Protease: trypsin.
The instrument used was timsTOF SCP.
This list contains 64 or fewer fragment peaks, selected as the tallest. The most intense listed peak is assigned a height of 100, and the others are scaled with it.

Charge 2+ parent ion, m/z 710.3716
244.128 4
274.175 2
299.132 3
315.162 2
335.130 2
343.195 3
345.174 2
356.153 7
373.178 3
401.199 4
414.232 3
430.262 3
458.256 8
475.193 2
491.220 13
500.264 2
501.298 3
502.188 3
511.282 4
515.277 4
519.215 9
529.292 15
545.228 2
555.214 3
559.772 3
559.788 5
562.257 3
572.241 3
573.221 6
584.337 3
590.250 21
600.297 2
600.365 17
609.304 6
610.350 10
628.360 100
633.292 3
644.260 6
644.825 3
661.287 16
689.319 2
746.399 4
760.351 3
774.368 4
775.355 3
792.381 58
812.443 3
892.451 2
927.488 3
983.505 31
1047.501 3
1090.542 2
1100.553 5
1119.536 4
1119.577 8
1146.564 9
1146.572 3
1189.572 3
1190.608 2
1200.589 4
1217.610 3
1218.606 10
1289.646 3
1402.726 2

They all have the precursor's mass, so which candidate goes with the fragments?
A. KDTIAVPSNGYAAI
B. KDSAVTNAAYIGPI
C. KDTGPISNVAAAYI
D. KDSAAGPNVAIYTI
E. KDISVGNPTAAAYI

A fits best. Looking at matched b and y ions, we get 13 for A, 2 for B, 4 for C, 2 for D and 3 for E.

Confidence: confident
Fragment assignments:
b2	244.13
y3	274.18
internal-PSN	299.13
internal-NGY	335.13
b3	345.17
internal-PSNG	356.15
internal-DTIA	401.20
a4	430.26
b4	458.26
a5	501.30
b5-H2O	511.28
internal-PSNGY	519.22
b5	529.29
internal-PSNGYA	590.25
b12-H2O 2+	600.30
a6	600.37
b12 2+	609.30
b6-H2O	610.35
b6	628.36
b13 2+	644.83
y8-H2O	774.37
y8-NH3	775.36
y8	792.38
b8	812.44
b10	983.51
b11	1146.57
b12-NH3	1200.59
b12	1217.61